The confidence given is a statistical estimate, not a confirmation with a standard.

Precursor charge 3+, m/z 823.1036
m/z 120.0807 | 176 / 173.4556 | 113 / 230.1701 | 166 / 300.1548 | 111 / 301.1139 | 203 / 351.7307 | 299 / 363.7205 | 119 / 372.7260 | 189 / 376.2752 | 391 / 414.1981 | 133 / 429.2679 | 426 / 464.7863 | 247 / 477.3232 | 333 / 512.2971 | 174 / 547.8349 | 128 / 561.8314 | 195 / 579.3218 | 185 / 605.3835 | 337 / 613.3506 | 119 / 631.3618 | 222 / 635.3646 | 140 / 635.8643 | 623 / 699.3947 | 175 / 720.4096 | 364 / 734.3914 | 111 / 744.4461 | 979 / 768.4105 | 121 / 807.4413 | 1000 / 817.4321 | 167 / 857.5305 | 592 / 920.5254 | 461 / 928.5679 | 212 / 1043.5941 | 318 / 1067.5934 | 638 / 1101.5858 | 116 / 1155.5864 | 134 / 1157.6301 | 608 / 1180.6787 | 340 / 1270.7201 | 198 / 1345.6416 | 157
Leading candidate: [TMT6plex]-K[TMT6plex]DFSSVFQFLREEETF [90%]
Molecular formula: C109[13C]8H173N23[15N]2O33; Mass error: +2.1 ppm; Matched intensity: 14%; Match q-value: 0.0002; From protein: 3-hydroxyisobutyrate dehydrogenase, mitochondrial (HIBADH, P31937)
Fragment assignments: imm F at 120.0807 | cleaved tag at 230.1701 | b2 2+ at 351.7307 | b5 2+ at 512.2971 | b6 2+ at 561.8314 | b7 2+ at 635.3646 | b8 2+ at 699.3947 | p-NH3 3+ at 817.4321 | y10 at 1345.6416

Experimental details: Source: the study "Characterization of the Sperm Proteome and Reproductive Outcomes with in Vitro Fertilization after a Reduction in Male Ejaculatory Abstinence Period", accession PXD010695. The sample was prepared from Homo sapiens. Experimental condition: material: sperm from semen; clinical group: normal. Peptides were produced with trypsin as the protease. Fragmentation was carried out by HCD, with Orbitrap Fusion as the instrument.